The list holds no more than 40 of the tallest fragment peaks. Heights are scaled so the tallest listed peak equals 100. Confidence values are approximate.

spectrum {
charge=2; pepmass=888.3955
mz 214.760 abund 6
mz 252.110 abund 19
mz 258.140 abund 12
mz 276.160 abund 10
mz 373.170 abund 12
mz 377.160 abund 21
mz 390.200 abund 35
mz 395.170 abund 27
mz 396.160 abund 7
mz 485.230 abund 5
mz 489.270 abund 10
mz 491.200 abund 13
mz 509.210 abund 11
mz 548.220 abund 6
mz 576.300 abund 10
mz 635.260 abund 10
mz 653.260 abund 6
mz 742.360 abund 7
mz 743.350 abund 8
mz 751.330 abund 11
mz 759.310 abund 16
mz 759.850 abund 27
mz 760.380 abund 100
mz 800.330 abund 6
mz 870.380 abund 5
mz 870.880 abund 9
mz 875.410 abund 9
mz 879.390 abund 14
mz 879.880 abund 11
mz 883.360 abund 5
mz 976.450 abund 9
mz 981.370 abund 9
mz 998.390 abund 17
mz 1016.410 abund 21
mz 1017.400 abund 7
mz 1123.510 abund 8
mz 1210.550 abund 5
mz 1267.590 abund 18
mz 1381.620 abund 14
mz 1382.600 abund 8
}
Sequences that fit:
1. EQHNGSFTDPSSVNEK, very high, 99%
Mods: none; Molecular formula: C73H110N22O30; Calculated monoisotopic mass: 1774.7758 Da; Precursor mass error: +0.4 ppm; Bond coverage: 12 of 15; Protein match: Vacuole membrane protein 1 (Vmp1, Q91ZQ0); Species: Rattus norvegicus
Labelled peaks: 760.38 [y7], 390.20 [y3], 759.85 [y14^2], 395.17 [b3], 377.16 [b3-H2O], 1016.41 [b9], 252.11 [int HN], 1267.59 [y12], 998.39 [b9-H2O], 879.39 [precursor-H2O^2], 1381.62 [y13], 491.20 [b4-H2O], 258.14 [y2-H2O], 373.17 [y3-NH3], 879.88 [precursor-NH3^2], 751.33 [y14-NH3^2], 509.21 [b4], 276.16 [y2], 576.30 [y5], 489.27 [y4], 635.26 [b6-H2O], 875.41 [y8], 976.45 [y9], 743.35 [y7-NH3], 1123.51 [y10], 396.16 [int HNGS], 742.36 [y7-H2O], 653.26 [b6], 548.22 [b5-H2O], 800.33 [b7], 1210.55 [y11], 883.36 [b8-H2O]

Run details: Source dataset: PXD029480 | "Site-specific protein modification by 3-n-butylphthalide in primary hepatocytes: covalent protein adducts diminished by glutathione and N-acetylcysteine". The specimen is from Rattus norvegicus. The proteins underwent trypsin digestion. Instrument of acquisition: Q Exactive HF-X.